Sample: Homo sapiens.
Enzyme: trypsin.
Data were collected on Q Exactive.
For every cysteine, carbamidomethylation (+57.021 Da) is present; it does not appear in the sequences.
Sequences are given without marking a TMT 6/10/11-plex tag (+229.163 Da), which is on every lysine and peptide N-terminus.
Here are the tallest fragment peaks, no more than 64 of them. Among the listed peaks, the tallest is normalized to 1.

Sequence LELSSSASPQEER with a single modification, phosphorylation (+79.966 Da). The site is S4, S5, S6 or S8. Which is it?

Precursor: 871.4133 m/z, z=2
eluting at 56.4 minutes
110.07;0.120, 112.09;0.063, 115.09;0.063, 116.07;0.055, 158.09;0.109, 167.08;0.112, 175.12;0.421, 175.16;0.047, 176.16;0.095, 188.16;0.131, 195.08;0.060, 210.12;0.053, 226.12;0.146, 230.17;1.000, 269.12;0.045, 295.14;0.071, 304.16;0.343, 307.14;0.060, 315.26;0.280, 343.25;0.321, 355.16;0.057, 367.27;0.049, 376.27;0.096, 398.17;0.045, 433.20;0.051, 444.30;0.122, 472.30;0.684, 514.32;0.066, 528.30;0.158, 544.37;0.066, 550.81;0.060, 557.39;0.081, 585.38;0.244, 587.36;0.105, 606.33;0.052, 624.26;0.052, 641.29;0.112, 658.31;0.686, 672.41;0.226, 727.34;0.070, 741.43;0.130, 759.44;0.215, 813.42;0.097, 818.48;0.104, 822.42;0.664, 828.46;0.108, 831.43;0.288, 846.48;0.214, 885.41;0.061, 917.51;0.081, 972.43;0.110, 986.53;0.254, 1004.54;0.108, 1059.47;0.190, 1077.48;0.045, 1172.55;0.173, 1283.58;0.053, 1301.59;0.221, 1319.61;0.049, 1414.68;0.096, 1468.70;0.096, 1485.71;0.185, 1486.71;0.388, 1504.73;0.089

S8 is the site: LELSSSAS[Phospho]PQEER. Agreement with b6 at 846.48 and b7 at 917.51 is found for S8 but not for S6. b5 at 759.44, b6 at 846.48 and b7 at 917.51 will fit S8 but will not fit S5. Modification at S8 explains b4 at 672.41, b5 at 759.44 and b6 at 846.48; modification at S4 does not.

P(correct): 0.99
Annotation: cleaved tag (230.17), y5 (658.31), b2 (472.30), p-H3PO4^2+ (822.42), y1 (175.12), y2 (304.16), b1 (343.25), a1 (315.26), b8-H3PO4 (986.53), b3 (585.38), b4 (672.41), y12-H3PO4 (1301.59), b5 (759.44), b6 (846.48), y10-H3PO4 (1059.47), y11-H3PO4 (1172.55), internal-PQ (226.12), b5-H2O (741.43), a2 (444.30), y5-NH3 (641.29), y9-H3PO4 (972.43), y1-NH3 (158.09), b6-H2O (828.46), a6 (818.48), b7 (917.51), a3 (557.39), y6-H3PO4 (727.34), imm R-NH3 (112.09), y8-H3PO4 (885.41), internal-PQE (355.16), y3 (433.20)